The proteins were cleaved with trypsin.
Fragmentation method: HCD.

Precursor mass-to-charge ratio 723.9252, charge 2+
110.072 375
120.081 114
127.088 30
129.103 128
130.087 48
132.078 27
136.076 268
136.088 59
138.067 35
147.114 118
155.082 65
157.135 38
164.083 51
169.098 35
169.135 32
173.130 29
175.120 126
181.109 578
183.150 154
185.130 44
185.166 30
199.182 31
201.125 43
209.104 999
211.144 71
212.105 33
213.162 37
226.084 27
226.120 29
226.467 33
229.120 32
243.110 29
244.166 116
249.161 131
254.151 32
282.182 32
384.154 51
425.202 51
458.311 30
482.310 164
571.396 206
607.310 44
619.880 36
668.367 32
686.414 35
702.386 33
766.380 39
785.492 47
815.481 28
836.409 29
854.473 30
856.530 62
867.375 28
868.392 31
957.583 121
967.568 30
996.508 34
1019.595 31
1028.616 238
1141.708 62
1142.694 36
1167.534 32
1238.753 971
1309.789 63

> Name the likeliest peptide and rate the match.
* HAPIATAVDIGILR, 99%

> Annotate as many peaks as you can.
110.072: imm H | 157.135: internal IA-CO | 169.098: internal AP | 175.120: y1 | 181.109: a2 | 183.150: internal PI-CO | 185.130: internal IA | 201.125: internal DI-CO | 209.104: b2 | 211.144: internal PI | 229.120: internal DI | 282.182: internal API | 458.311: y4 | 571.396: y5 | 619.880: y12++ | 785.492: y7 | 856.530: y8 | 957.583: y9 | 1028.616: y10 | 1141.708: y11 | 1238.753: y12 | 1309.789: y13